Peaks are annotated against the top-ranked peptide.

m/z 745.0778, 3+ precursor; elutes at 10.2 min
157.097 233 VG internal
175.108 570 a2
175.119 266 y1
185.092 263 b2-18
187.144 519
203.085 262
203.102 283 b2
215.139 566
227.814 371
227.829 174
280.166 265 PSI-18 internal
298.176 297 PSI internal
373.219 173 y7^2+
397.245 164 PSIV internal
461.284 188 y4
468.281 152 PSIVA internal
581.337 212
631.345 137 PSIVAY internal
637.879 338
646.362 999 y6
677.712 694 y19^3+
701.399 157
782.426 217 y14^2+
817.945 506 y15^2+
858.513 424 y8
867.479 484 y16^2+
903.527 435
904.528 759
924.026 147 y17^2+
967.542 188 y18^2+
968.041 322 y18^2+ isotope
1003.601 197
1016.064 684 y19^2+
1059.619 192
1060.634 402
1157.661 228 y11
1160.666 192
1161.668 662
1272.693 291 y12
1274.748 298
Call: TTPSIVAYKDGEILVGQSAKR, 0.99
Modifications: none
Molecular formula: C98H165N27O32
Calculated mass: 2232.2114 Da
Precursor mass error: +0.1 ppm
Matched intensity: 59%
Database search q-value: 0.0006
Residues whose order the peaks leave open: Y8-K9, G11-I13, G16-Q17, S18-K20

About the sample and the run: The digestion used trypsin. Data were collected on Orbitrap Exploris 240.